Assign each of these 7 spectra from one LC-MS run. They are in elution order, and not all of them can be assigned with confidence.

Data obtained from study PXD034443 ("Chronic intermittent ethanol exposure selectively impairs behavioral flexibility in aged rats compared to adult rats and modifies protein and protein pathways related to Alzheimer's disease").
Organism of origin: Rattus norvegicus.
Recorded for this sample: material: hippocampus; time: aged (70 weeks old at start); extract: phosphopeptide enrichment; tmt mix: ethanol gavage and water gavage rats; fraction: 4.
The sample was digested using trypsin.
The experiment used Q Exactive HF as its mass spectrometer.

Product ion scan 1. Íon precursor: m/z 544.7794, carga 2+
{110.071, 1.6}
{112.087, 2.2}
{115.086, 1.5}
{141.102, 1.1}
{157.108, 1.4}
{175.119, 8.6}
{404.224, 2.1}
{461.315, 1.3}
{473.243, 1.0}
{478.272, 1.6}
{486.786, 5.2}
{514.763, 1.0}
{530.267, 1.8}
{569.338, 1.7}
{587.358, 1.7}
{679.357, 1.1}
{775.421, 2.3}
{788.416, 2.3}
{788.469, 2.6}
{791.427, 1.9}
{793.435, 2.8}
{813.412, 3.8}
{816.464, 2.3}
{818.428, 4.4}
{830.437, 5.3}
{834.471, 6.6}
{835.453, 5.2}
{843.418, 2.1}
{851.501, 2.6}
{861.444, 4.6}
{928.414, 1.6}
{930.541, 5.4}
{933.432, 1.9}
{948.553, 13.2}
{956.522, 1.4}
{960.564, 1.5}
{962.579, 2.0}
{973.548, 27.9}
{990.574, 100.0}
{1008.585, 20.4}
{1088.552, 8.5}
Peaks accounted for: 175.119 (y1 +R); 404.224 (y4 +SAA); 461.315 (b1 +[TMTpro]-R); 843.418 (b5); 157.108 (y1-H2O); 473.243 (y5-H3PO4); 530.267 (y6-H3PO4); 587.358 (b3-H3PO4); 816.464 (b6-H3PO4); 1088.552 (p); 112.087 (immonium R-NH3)
Putative peptide: [TMTpro]-RGS[Phospho]SAAR (prob. 0.90)
Mass error: -1.6 ppm
Stretches of unproven order: G2-S3, S4-A5

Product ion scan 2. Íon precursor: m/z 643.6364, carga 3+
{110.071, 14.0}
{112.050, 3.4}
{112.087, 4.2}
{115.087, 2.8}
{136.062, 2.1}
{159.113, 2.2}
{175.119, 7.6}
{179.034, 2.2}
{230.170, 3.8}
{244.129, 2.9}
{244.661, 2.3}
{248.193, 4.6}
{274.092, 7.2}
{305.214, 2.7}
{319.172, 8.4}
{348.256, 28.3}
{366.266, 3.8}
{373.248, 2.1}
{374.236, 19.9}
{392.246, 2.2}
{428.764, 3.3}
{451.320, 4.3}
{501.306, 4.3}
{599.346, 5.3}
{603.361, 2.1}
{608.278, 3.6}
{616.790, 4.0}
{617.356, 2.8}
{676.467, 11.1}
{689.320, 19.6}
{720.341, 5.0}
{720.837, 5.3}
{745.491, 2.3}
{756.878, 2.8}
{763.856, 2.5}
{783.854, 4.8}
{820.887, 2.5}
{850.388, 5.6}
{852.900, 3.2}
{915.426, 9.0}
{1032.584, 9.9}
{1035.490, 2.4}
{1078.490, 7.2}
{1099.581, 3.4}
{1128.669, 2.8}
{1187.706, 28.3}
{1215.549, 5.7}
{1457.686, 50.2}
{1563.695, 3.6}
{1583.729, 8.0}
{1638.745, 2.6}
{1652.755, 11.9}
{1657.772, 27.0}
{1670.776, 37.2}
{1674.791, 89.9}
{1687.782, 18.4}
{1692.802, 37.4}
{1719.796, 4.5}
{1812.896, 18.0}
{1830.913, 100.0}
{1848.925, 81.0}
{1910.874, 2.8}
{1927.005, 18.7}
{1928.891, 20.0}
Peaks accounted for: 175.119 (y1 +R); 319.172 (y3 +SG); 689.320 (y7); 616.790 (y11^2+); 1457.686 (y13 +PQ); 915.426 (y9-NH3); 1078.490 (y10-NH3); 1215.549 (y11-NH3); 608.278 (y11-NH3^2+); 720.341 (y13-H2O^2+); 720.837 (y13-NH3^2+); 599.346 (b3-H3PO4); 756.878 (b11-H3PO4^2+); 1928.891 (p); 110.071 (immonium H); 112.087 (immonium R-NH3); 305.214 (intact tag)
Putative peptide: [TMTpro]-S[Phospho]PQHYSRPGSESGR (prob. 0.90)
Mass error: +0.6 ppm
Protein's organism: Rattus norvegicus
Stretches of unproven order: P2-Q3, H4-R7, P8-E11, S12-G13

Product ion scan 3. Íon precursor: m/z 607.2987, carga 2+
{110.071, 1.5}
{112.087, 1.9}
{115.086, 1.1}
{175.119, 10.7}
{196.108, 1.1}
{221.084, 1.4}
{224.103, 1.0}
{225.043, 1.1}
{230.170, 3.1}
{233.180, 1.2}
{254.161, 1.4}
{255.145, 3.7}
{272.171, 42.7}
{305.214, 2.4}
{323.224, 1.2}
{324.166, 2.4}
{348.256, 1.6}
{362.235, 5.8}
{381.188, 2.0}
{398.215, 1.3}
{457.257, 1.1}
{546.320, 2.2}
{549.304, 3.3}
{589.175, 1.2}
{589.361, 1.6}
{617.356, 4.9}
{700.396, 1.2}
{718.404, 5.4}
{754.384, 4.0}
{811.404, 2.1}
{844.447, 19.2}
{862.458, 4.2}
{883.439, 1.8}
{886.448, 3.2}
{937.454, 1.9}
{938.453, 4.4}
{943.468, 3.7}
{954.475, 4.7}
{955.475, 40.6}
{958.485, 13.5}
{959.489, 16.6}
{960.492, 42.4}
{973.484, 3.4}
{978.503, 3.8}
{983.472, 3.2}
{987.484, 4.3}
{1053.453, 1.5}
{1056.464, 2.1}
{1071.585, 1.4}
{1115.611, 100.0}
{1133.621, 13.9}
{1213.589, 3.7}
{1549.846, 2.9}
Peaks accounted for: 175.119 (y1 +R); 272.171 (y2 +P); 362.235 (b1 +[TMTpro]-G); 546.320 (b3 +PS); 617.356 (b4 +A); 718.404 (b5 +T); 254.161 (y2-H2O); 255.145 (y2-NH3); 398.215 (y4-H3PO4); 754.384 (y8-H3PO4); 700.396 (b5-H2O); 844.447 (b7-H3PO4); 589.361 (a4); 1213.589 (p); 112.087 (immonium R-NH3); 305.214 (intact tag)
Putative peptide: [TMTpro]-GPSATGS[Phospho]PR (prob. 0.99)
Mass error: +0.3 ppm
Stretches of unproven order: P2-S3, G6-S7

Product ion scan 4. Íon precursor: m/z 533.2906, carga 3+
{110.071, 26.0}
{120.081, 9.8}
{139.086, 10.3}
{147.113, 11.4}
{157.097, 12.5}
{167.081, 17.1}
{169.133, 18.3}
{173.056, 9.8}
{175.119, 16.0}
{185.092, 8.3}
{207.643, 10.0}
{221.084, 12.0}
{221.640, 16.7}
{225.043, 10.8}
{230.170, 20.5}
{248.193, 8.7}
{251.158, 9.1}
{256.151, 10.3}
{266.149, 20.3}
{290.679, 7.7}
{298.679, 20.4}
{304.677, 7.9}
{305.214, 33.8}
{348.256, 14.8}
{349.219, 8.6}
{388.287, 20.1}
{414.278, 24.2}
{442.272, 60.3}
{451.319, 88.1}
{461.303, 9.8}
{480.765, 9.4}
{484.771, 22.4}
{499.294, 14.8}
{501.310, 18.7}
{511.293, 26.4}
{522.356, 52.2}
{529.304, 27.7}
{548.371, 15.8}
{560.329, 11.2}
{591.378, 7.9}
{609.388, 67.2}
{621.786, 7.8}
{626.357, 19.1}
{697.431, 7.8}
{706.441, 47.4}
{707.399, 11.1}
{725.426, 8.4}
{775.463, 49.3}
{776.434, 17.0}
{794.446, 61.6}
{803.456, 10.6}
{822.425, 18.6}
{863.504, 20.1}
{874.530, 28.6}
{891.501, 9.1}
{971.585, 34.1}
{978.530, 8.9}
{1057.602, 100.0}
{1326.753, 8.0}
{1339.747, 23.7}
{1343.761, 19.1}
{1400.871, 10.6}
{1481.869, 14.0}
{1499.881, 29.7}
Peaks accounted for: 451.319 (y1 +K[TMTpro]); 522.356 (y2 +A); 609.388 (y3 +S); 706.441 (y4 +P); 442.272 (b1 +[TMTpro]-H); 221.640 (b1^2+); 529.304 (b2 +S); 626.357 (b3 +P); 725.426 (b4 +V); 591.378 (y3-H2O); 775.463 (y5-H3PO4); 874.530 (y6-H3PO4); 971.585 (y7-H3PO4); 511.293 (b2-H2O); 256.151 (b2-H2O^2+); 304.677 (b3-H2O^2+); 794.446 (b5-H3PO4); 891.501 (b6-H3PO4); 978.530 (b7-H3PO4); 414.278 (a1); 501.310 (a2); 697.431 (a4); 157.097 (internal SP-CO); 167.081 (internal SP-H2O); 185.092 (internal SP); 110.071 (immonium H); 305.214 (intact tag)
Putative peptide: [TMTpro]-HSPVS[Phospho]PSAK[TMTpro] (prob. 0.99)
Mass error: -1.4 ppm
Stretches of unproven order: none

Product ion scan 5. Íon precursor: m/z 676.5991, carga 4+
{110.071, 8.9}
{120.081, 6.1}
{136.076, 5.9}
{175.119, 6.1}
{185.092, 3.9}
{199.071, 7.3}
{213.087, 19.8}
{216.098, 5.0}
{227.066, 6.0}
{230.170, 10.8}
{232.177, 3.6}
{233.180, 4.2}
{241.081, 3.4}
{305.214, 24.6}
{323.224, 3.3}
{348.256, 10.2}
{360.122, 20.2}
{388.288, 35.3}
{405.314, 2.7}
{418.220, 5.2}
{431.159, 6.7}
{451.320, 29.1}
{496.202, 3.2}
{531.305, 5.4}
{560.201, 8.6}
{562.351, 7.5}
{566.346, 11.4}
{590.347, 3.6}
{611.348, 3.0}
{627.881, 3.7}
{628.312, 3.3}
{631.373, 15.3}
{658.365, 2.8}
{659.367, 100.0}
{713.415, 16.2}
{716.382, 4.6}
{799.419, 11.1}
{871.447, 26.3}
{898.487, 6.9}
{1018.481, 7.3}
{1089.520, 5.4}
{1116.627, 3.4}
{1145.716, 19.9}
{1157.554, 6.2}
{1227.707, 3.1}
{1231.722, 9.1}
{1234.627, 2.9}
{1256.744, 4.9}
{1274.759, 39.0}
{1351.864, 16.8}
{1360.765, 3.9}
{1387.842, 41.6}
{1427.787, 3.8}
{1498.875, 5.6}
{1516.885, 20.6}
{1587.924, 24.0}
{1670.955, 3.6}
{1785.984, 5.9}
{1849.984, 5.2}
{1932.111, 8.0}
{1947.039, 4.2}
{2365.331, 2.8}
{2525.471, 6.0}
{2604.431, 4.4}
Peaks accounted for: 451.320 (y1 +K[TMTpro]); 566.346 (y2 +D); 713.415 (y3 +F); 1145.716 (y4 +K[TMTpro]); 1274.759 (y5 +E); 1387.842 (y6 +I); 1516.885 (y7 +E); 1587.924 (y8 +A); 1849.984 (y10 +DM[Oxidation]); 1947.039 (y11 +P); 1256.744 (y5-H2O); 1498.875 (y7-H2O); 1670.955 (y9-CH4SO); 1785.984 (y10-CH4SO); 227.066 (b2-H3PO4); 659.367 (b3-H3PO4); 871.447 (b5-H3PO4); 1018.481 (b6-H3PO4); 1089.520 (b7-H3PO4); 185.092 (internal PD-CO); 213.087 (internal PD); 360.122 (internal PDM[Oxidation]); 431.159 (internal PDM[Oxidation]A); 560.201 (internal PDM[Oxidation]AE); 562.351 (internal EK[TMTpro]); 120.081 (immonium F); 305.214 (intact tag)
Putative peptide: [Acetyl]-S[Phospho]DK[TMTpro]PDM[Oxidation]AEIEK[TMTpro]FDK[TMTpro] (prob. 0.99)
Mass error: -0.8 ppm
Protein's organism: Rattus norvegicus
Stretches of unproven order: S1-K3, D5-M6

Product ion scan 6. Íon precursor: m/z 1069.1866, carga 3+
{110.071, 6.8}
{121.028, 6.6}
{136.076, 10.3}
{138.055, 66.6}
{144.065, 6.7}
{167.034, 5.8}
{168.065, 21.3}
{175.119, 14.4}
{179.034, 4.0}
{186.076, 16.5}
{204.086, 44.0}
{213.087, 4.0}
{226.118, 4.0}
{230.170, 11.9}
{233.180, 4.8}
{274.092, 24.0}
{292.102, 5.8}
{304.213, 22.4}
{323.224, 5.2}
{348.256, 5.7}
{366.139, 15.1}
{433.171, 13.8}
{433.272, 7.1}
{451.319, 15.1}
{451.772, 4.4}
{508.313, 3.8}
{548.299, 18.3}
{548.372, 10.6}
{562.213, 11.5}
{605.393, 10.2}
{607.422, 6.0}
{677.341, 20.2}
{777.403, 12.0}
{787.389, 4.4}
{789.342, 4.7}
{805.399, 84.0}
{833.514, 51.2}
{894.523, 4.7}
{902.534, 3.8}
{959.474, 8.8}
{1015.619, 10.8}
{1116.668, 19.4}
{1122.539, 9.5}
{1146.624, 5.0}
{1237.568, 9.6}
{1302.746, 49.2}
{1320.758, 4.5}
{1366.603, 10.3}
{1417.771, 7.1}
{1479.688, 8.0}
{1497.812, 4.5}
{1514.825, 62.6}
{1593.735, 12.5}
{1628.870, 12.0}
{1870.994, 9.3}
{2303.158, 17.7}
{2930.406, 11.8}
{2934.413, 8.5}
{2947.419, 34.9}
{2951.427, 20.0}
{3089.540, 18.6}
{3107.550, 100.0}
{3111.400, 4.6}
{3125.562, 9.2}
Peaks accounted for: 175.119 (y1 +R); 607.422 (y2 +K[TMTpro]); 304.213 (y2^2+); 833.514 (y4 +PE); 433.272 (b1 +[TMTpro]-Q); 548.299 (b2 +D); 677.341 (b3 +E); 805.399 (b4 +Q); 959.474 (b6 +PG); 1122.539 (b7 +Y); 1237.568 (b8 +D); 1366.603 (b9 +E); 1479.688 (b10 +L); 1593.735 (b11 +N); 902.534 (y5-H3PO4); 451.772 (y5-H3PO4^2+); 1015.619 (y6-H3PO4); 508.313 (y6-H3PO4^2+); 1116.668 (y7-H3PO4); 1302.746 (y8-H3PO4); 1417.771 (y9-H3PO4); 1514.825 (y10-H3PO4); 1628.870 (y11-H3PO4); 1870.994 (y13-H3PO4); 2303.158 (y17-H3PO4); 787.389 (b4-H2O); 777.403 (a4); 213.087 (internal PD); 226.118 (internal QP); 433.171 (internal PGYD); 562.213 (internal PGYDE); 136.076 (immonium Y)
Putative peptide: [TMTpro]-QDEQPGYDELNPDWTLS[Phospho]PEK[TMTpro]R (prob. 0.99)
Mass error: +3.7 ppm
Protein's organism: Rattus norvegicus
Stretches of unproven order: P5-G6, P12-S17, P18-E19

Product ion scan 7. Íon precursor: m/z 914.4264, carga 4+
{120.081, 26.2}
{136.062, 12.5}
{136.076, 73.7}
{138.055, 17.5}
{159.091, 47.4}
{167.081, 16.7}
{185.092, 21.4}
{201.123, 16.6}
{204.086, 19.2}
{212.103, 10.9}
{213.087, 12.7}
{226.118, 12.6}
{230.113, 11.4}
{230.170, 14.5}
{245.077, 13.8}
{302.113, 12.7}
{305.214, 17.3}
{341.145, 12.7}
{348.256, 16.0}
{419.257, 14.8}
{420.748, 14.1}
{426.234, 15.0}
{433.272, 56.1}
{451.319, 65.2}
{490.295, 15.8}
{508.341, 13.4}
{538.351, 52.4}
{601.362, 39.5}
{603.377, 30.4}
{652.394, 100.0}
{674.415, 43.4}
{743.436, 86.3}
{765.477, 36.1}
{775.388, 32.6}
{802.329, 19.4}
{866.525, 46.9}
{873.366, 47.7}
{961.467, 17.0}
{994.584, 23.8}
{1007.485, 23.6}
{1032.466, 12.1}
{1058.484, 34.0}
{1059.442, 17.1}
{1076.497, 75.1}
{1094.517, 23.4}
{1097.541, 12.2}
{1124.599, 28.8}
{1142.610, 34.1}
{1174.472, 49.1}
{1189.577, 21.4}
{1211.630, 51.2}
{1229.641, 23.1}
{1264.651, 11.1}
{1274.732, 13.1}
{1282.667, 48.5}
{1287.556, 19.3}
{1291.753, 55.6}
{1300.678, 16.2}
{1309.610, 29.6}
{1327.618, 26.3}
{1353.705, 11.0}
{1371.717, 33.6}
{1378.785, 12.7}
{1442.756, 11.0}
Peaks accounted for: 451.319 (y1 +K[TMTpro]); 538.351 (y2 +S); 652.394 (y3 +N); 765.477 (y4 +L); 866.525 (y5 +T); 994.584 (y6 +Q); 1291.753 (y9 +PSL); 1378.785 (y10 +S); 419.257 (b1 +[TMTpro]-N); 802.329 (b4 +TS[Phospho]D); 873.366 (b5 +A); 1059.442 (b6 +W); 1174.472 (b7 +D); 1287.556 (b8 +I); 1274.732 (y9-NH3); 775.388 (b5-H3PO4); 961.467 (b6-H3PO4); 1076.497 (b7-H3PO4); 1189.577 (b8-H3PO4); 167.081 (internal SP-H2O); 185.092 (internal SP); 201.123 (internal LS); 212.103 (internal QT-H2O); 230.113 (internal QT); 245.077 (internal DE); 302.113 (internal WD); 426.234 (internal PSLQ); 159.091 (immonium W); 305.214 (intact tag)
Putative peptide: [TMTpro]-NTS[Phospho]DAWDIGDDEEEDLSSPSLQTLNSK[TMTpro] (prob. 0.65); [TMTpro]-NT[Phospho]SDAWDIGDDEEEDLSSPSLQTLNSK[TMTpro] (prob. 0.35)
Protein's organism: Rattus norvegicus